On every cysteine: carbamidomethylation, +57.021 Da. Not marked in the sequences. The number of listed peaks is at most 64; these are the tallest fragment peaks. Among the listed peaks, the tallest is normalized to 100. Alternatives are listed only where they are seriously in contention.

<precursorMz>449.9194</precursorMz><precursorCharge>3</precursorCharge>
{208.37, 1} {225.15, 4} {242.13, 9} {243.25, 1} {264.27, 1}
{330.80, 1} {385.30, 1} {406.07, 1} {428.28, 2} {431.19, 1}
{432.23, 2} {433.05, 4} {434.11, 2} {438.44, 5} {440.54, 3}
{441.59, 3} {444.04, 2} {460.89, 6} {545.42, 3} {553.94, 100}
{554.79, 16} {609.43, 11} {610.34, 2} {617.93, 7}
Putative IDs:
#1 LQWFLDEIKR (99%)
Molecular formula: C64H98N16O16 | Monoisotopic mass: 1346.7347 Da | Error: +1.3 ppm | Cleavages seen: 4 of 9 | Protein match: diaminopimelate decarboxylase (KP509_14G008300, A0A8T2T5I2) | Protein's organism: Ceratopteris richardii | Measured neutral mass: 1346.736 Da
Annotated peaks:
225.15,b2-NH3
242.13,b2
444.04,precursor-H2O^3+
460.89,y7^2+
545.42,y4
553.94,y8^2+
617.93,y9^2+

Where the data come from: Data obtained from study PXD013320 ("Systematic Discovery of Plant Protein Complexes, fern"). Species of origin: Ceratopteris richardii. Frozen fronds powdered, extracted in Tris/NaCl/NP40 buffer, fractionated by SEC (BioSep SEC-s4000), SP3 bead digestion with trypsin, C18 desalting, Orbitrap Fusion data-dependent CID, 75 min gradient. Digestion protease: trypsin. Data acquired on Orbitrap Fusion. Fragment tolerance: 0.5 m/z.